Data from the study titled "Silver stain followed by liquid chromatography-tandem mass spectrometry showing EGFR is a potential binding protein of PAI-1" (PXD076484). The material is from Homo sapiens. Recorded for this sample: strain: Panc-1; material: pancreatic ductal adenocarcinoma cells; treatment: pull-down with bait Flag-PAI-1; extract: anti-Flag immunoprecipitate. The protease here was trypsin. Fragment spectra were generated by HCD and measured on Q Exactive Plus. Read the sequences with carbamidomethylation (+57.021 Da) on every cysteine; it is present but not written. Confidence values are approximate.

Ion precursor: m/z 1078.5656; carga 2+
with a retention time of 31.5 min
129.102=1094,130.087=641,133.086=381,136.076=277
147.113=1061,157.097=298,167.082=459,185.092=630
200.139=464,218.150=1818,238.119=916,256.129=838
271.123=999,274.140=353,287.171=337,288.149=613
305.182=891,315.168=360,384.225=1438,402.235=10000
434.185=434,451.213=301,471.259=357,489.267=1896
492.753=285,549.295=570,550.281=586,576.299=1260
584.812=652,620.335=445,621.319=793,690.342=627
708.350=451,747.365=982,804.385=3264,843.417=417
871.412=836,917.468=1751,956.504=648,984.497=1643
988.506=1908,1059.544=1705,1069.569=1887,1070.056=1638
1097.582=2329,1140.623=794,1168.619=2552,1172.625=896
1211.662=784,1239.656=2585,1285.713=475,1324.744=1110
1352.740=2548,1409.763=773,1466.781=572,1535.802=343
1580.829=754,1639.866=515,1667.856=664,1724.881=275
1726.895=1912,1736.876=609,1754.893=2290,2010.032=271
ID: MRYVASYLLAALGGNSSPSAK
Confidence: 99%
Molecular formula: C95H154N26O29S | Theoretical neutral mass: 2155.1096 Da | Error: +3.3 ppm | Protein's organism: Homo sapiens | Neutral mass: 2155.117 Da | Order taken from the database: M1-R2
Peak identities: 129.102 y1-H2O | 130.087 y1-NH3 | 136.076 immonium Y | 147.113 y1 | 157.097 int SP-CO | 167.082 int SP-H2O | 185.092 int SP | 200.139 y2-H2O | 218.150 y2 | 238.119 int PSA-H2O | 256.129 int PSA | 271.123 b2-NH3 | 287.171 y3-H2O | 288.149 b2 | 305.182 y3 | 384.225 y4-H2O | 402.235 y4 | 434.185 b3-NH3 | 451.213 b3 | 471.259 y5-H2O | 489.267 y5 | 550.281 b4 | 576.299 y6 | 584.812 b10++ | 620.335 b11++ | 621.319 b5 | 690.342 y7 | 708.350 b6 | 747.365 y8 | 804.385 y9 | 843.417 a7 | 871.412 b7 | 917.468 y10 | 956.504 a8 | 984.497 b8 | 988.506 y11 | 1059.544 y12 | 1070.056 parent-NH3++ | 1097.582 b9 | 1140.623 a10 | 1168.619 b10 | 1172.625 y13 | 1211.662 a11 | 1239.656 b11 | 1285.713 y14 | 1324.744 a12 | 1352.740 b12 | 1409.763 b13 | 1466.781 b14 | 1535.802 y16 | 1580.829 b15 | 1639.866 a16 | 1667.856 b16 | 1726.895 a17 | 1736.876 b17-H2O | 1754.893 b17